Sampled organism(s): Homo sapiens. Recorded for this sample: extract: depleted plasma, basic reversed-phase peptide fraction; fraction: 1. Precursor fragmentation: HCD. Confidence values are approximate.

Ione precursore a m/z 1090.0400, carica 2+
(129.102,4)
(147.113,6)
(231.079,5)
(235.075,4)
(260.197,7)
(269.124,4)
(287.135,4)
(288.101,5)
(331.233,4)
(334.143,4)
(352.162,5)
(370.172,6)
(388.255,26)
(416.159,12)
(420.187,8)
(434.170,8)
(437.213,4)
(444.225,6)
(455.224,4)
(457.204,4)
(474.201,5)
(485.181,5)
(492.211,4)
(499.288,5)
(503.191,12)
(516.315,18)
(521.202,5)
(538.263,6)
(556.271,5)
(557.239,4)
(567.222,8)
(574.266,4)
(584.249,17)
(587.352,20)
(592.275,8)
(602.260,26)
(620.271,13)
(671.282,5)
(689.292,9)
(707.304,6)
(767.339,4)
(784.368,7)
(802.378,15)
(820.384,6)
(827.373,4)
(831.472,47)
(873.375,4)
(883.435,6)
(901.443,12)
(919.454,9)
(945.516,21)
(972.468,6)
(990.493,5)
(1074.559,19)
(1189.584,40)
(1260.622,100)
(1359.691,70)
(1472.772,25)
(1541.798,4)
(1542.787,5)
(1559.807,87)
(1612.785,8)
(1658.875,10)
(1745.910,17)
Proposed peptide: GAGTM[+15.9949]SVSLVADENPFAQGALK
Match confidence: confident, 99%
Elemental formula: C93H151N25O33S | Calculated monoisotopic mass: 2178.0627 Da | Error: +1.3 ppm | Intensity explained: 85% | Protein: Gelsolin (GSN, P06396) | Protein positions: 306-327 | Order not shown by the fragments: G1-T4, P15-F16
Explained peaks: 129.102 y(1)-18 | 147.113 y(1) | 235.075 int(M[+15.9949]S) | 260.197 y(2) | 269.124 b(4)-18 | 287.135 b(4) | 331.233 y(3) | 334.143 int(M[+15.9949]SV) | 370.172 b(5)-64 | 388.255 y(4) | 416.159 b(5)-18 | 434.170 b(5) | 444.225 int(PFAQ) | 457.204 b(6)-64 | 499.288 y(5)-17 | 503.191 b(6)-18 | 516.315 y(5) | 521.202 b(6) | 556.271 b(7)-64 | 587.352 y(6) | 592.275 a(7) | 602.260 b(7)-18 | 620.271 b(7) | 689.292 b(8)-18 | 707.304 b(8) | 802.378 b(9)-18 | 820.384 b(9) | 831.472 y(8) | 901.443 b(10)-18 | 919.454 b(10) | 945.516 y(9) | 990.493 b(11) | 1074.559 y(10) | 1189.584 y(11) | 1260.622 y(12) | 1359.691 y(13) | 1472.772 y(14) | 1541.798 y(15)-18 | 1542.787 y(15)-17 | 1559.807 y(15) | 1658.875 y(16) | 1745.910 y(17)